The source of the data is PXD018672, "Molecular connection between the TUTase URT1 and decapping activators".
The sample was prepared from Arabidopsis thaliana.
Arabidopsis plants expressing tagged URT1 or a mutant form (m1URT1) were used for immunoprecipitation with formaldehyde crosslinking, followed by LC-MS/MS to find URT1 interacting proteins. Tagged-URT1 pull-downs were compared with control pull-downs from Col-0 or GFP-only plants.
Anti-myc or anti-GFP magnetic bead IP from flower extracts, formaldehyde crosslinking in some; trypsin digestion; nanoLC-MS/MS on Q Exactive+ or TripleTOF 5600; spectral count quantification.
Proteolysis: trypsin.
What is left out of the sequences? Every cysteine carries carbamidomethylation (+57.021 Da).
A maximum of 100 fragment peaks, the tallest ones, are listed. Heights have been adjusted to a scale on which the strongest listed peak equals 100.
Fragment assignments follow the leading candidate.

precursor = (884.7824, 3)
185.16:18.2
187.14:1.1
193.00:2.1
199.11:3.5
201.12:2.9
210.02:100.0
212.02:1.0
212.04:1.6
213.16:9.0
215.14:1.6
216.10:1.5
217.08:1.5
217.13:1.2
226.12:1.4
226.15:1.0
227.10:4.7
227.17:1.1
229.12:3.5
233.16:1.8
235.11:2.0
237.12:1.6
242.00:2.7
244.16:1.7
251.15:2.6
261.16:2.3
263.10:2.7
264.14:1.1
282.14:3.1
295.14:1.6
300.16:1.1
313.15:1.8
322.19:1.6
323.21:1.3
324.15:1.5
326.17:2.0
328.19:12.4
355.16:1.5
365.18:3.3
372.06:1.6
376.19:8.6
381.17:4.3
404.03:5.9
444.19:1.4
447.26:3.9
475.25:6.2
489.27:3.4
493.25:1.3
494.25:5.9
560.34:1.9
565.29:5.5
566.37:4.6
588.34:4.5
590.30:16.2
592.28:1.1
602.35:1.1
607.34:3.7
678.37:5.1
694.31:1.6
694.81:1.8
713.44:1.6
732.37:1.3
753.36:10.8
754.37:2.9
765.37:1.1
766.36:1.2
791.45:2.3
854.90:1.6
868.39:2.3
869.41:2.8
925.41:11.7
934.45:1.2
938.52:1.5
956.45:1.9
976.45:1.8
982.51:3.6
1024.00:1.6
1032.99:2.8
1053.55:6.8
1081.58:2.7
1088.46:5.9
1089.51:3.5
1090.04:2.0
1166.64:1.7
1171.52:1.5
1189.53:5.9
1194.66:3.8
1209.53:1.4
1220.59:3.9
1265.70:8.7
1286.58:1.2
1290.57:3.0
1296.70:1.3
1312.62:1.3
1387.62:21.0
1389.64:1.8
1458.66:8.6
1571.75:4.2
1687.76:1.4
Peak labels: 365.18 (y3), 493.25 (y4), 590.30 (y5), 753.36 (y6), 868.39 (y7), 925.41 (y8), 1088.46 (y9), 1189.53 (y10), 1290.57 (y11), 1387.62 (y12), 694.31 (y12^2+), 1458.66 (y13), 1571.75 (y14), 854.90 (y15^2+), 976.45 (y17^2+), 1032.99 (y18^2+), 1220.59 (y21^2+), 213.16 (b2), 328.19 (b3), 475.25 (b4), 588.34 (b5), 1081.58 (b9), 1194.66 (b10), 1265.70 (b11), 1024.00 (y18-H2O^2+), 185.16 (a2), 447.26 (a4), 560.34 (a5), 282.14 (internal PTT-H2O), 295.14 (internal PQS-H2O), 300.16 (internal PTT), 313.15 (internal PQS), 322.19 (internal HLA), 376.19 (internal LDF), 381.17 (internal GWH), 494.25 (internal LGWH), 694.81 (y12^2+ isotope)
What it could be:
* VLDFILGWHLAPTTYGDYPQSMK | 90%
PTMs: none; Formula: C125H182N28O34S; Precursor mass error: +6.0 ppm; Explained intensity: 47%; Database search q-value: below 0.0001; Precursor neutral mass: 2651.325 Da